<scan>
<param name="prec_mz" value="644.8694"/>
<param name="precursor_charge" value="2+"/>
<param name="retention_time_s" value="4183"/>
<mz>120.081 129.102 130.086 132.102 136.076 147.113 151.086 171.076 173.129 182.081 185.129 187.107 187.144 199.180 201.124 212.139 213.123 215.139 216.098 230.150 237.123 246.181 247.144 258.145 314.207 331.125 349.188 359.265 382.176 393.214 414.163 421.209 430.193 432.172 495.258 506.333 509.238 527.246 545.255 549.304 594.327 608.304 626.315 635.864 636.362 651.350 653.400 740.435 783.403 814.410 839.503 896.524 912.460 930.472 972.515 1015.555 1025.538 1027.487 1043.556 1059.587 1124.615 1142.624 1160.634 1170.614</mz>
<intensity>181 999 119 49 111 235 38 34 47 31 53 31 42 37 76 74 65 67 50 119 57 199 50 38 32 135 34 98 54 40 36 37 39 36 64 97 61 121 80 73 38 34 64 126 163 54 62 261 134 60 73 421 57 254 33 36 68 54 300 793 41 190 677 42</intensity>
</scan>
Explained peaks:
- 147.113: y1 +K
- 246.181: y2 +V
- 359.265: y3 +L
- 506.333: y4 +F
- 653.400: y5 +F
- 740.435: y6 +S
- 839.503: y7 +V
- 896.524: y8 +G
- 1059.587: y9 +Y
- 1160.634: y10 +T
- 230.150: b2 +KT
- 393.214: b3 +Y
- 549.304: b5 +GV
- 783.403: b7 +SF
- 930.472: b8 +F
- 1043.556: b9 +L
- 1142.624: b10 +V
- 129.102: y1-H2O
- 130.086: y1-NH3
- 212.139: b2-H2O
- 213.123: b2-NH3
- 912.460: b8-H2O
- 1025.538: b9-H2O
- 1124.615: b10-H2O
- 1015.555: a9
- 635.864: parent-H2O^2+
- 187.107: int(VS)
- 382.176: int(SFF)
- 421.209: int(TYGV)
- 495.258: int(SFFL)
- 120.081: imm F
- 136.076: imm Y
- 636.362: parent-H2O^2+ M+1
Possible identities:
* KTYGVSFFLVK [confident, 99%]
PTMs: none; Molecular formula: C64H97N13O15; Calculated monoisotopic mass: 1287.7227 Da; Precursor error: +1.2 ppm; Explained intensity: 79%; Protein: Talin-1 (TLN1, Q9Y490); Protein positions: 306-316; Observed mass: 1287.724 Da; Order taken from the database: none

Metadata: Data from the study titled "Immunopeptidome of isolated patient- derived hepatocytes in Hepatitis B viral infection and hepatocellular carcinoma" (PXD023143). Sample source (organism): Homo sapiens. Recorded for this sample: extract: HLA-I bound peptides (immunoprecipitation). The spectra come from peptides that were not subjected to protease digestion. The peptide ions were fragmented by HCD; the mass spectrometer was Orbitrap Fusion Lumos.